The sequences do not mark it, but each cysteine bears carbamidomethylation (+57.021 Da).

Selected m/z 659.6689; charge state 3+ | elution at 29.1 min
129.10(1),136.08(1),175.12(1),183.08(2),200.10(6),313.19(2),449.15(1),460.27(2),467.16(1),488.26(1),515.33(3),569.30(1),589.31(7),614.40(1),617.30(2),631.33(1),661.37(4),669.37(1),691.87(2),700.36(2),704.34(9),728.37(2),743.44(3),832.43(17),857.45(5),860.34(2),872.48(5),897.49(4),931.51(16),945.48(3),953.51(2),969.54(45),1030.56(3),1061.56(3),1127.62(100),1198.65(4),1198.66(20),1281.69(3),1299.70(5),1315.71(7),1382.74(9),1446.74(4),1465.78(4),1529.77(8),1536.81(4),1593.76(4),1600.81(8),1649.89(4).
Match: AQLAM[Oxidation]M[Oxidation]TAPVVKDEWVR
Reliability: confident, 99%
Mods: oxidation on M5 and oxidation on M6 | Formula: C86H141N23O26S2 | Theoretical neutral mass: 1975.9860 Da | Error: -0.5 ppm | Intensity explained: 64% | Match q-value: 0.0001 | Protein: GPR1/FUN34/yaaH family protein (CHLRE_17g702950v5, A0A2K3CP19) | Location: 22-38 | Organism: Chlamydomonas reinhardtii | Measured neutral mass: 1975.985 Da
Fragment matches:
m/z 175.12: y1+
m/z 183.08: b2-NH3+
m/z 200.10: b2+
m/z 313.19: b3+
m/z 460.27: y3+
m/z 467.16: internal-AM[Oxidation]M[Oxidation]T
m/z 589.31: y4+
m/z 704.34: y5+
m/z 832.43: y6+
m/z 931.51: y7+
m/z 1127.62: y9+
m/z 1198.66: y10+
m/z 1281.69: y11-H2O+
m/z 1299.70: y11+
m/z 1382.74: y12-CH4SO+
m/z 1446.74: y12+
m/z 1529.77: y13-CH4SO+
m/z 1593.76: y13+
m/z 1600.81: y14-CH4SO+

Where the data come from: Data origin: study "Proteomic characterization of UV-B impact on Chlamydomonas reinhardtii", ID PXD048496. Species sampled: Chlamydomonas reinhardtii. Sample details: material: cells, membrane-enriched pellet; treatment: control (UV-B blocked); time: 16 h; medium: High Salt Medium. Protein digestion was performed with trypsin. The data come from Q Exactive HF.